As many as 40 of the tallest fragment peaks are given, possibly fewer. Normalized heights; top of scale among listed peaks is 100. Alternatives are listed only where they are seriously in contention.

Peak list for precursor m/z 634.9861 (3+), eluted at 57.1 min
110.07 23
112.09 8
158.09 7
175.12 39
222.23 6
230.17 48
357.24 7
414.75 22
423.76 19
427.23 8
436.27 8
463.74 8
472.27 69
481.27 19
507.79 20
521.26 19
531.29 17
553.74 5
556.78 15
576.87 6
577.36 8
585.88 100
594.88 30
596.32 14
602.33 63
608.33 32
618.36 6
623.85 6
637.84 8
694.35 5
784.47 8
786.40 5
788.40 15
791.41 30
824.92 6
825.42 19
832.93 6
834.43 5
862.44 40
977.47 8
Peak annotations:
m/z 175.12: y(1) +R
m/z 531.29: y(5)
m/z 694.35: y(6) +Y
m/z 791.41: y(7) +P
m/z 862.44: y(8) +A
m/z 977.47: y(9) +D
m/z 463.74: b(4)^2
m/z 521.26: b(5)^2 +D
m/z 556.78: b(6)^2 +A
m/z 158.09: y(1)-NH3
m/z 427.23: y(4)-NH3
m/z 357.24: b(3)-H3PO4^2
m/z 414.75: b(4)-H3PO4^2
m/z 472.27: b(5)-H3PO4^2
m/z 507.79: b(6)-H3PO4^2
m/z 637.84: b(8)-H3PO4^2
m/z 602.33: p-H3PO4^3
m/z 112.09: Imm-R-NH3
m/z 230.17: whole tag
Peptide call: (tmt)-K(tmt)GS(ph)DDAPYSPTAR - 99%
Modified residues: a TMT 6/10/11-plex tag on the N-terminus, a TMT 6/10/11-plex tag on K1 and phosphorylation on S3 | Error: +3.9 ppm | Matched intensity: 56% | Bond coverage: 6 of 12 | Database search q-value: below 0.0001 | Source protein: Lysine-specific demethylase PHF2 (Phf2, Q9WTU0) | Taxon: Mus musculus | Neutral mass: 1901.936 Da | Residues the ladder does not order: K1-D4, S9-A12

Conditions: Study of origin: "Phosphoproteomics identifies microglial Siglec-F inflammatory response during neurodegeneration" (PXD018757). This one is from Mus musculus. Protease: trypsin. Fragmentation by HCD.